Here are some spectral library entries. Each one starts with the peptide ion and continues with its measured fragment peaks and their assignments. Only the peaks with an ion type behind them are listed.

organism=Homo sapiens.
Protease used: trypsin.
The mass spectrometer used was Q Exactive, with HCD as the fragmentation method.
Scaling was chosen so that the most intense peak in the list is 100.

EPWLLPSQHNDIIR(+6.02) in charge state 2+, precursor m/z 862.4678
101.072 5 immonium Q
110.072 4 immonium H
159.092 27 immonium W
181.140 8 y1
199.109 5 a2
256.146 4 internal PW-CO
272.176 10 internal WL-CO
284.140 8 internal PW
300.171 5 internal WL
395.173 36 b3-H2O
397.224 3 internal PWL
407.308 6 y3
413.185 6 b3
498.272 5 a4
508.256 11 b4-H2O
510.307 3 internal PWLL
522.338 3 y4
526.269 12 b4
543.294 11 y9^2
599.835 5 y10^2
639.352 5 b5
853.462 5 precursor-H2O^2
988.534 4 y8
1068.552 3 y9-NH3
1085.583 100 y9
1198.665 21 y10
Confidence: 0.99

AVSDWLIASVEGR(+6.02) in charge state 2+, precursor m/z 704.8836
143.118 55 a2
157.134 4 internal IA-CO
159.092 30 immonium W
159.112 2 internal VS-CO
164.114 3 y1-NH3
171.113 38 b2
181.140 8 y1
185.129 15 internal IA
187.108 5 internal VS
199.181 5 internal LI-CO
201.124 4 internal VE-CO
203.067 4 internal SD
227.175 3 internal LI
229.119 3 internal VE
238.161 24 y2
240.135 3 b3-H2O
258.146 4 b3
272.176 7 internal WL-CO
300.171 7 internal WL
302.113 5 internal DW
355.164 4 b4-H2O
367.203 7 y3
373.175 10 b4
389.146 20 internal SDW
466.271 7 y4
484.292 3 internal WLIA
502.230 14 internal SDWL
531.259 10 a5
553.306 33 y5
559.254 10 b5
624.342 85 y6
644.344 2 a6
654.327 3 b6-H2O
672.337 9 b6
737.426 100 y7
850.511 61 y8
1036.593 30 y9
1151.620 9 y10
1238.653 38 y11
Confidence: 0.99

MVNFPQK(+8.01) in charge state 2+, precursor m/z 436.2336
101.072 7 immonium Q
104.054 57 immonium M
120.081 24 immonium F
137.117 14 y1-H2O
155.127 12 y1
203.122 100 a2
231.116 16 b2
266.160 5 y2-NH3
283.186 6 y2
345.161 6 b3
359.170 5 internal NFP
380.241 89 y3
427.717 5 precursor-NH3^2
527.309 15 y4
624.321 11 y5-NH3
641.351 34 y5
740.415 17 y6
Confidence: 0.99

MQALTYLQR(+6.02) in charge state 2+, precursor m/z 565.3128
101.072 10 immonium Q
104.053 80 immonium M
136.076 10 immonium Y
157.134 6 internal AL-CO
181.140 20 y1
185.129 3 internal AL
200.104 4 internal QA
242.151 4 internal LQ
243.081 19 b2-NH3
260.107 49 b2
292.172 7 y2-NH3
309.199 6 y2
331.144 34 b3
405.259 5 y3-NH3
422.281 8 y3
490.784 17 y8-H2O^2
585.351 15 y4
686.393 41 y5
799.478 33 y6
870.515 100 y7
981.555 15 y8-NH3
Confidence: 0.99

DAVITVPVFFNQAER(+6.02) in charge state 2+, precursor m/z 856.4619
120.081 3 immonium F
159.077 2 a2
169.134 18 internal VP-CO
171.113 1 internal AV
181.140 4 y1
187.072 13 b2
197.129 14 internal VP
213.161 1 internal VI
215.140 3 internal IT
258.146 3 a3
286.140 32 b3
296.198 7 internal VPV
314.208 1 internal VIT
344.198 1 internal PVF
381.219 1 y3
399.225 5 b4
482.262 19 b5-H2O
500.273 6 b5
557.295 4 y9^2
581.332 6 b6-H2O
623.323 2 y5
770.391 3 y6
917.461 5 y7
1016.528 2 y8
1096.558 3 y9-NH3
1113.581 100 y9
1212.650 8 y10
1313.699 15 y11
1426.785 4 y12
Confidence: 0.99

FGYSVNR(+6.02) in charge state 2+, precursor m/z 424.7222
120.081 100 immonium F
136.076 50 immonium Y
159.114 2 internal SV-CO
164.113 3 y1-NH3
177.103 8 a2
181.139 13 y1
187.108 5 internal SV
205.098 8 b2
278.156 6 y2-NH3
295.184 4 y2
394.249 5 y3
481.284 26 y4
644.349 18 y5
701.372 33 y6
Confidence: 0.99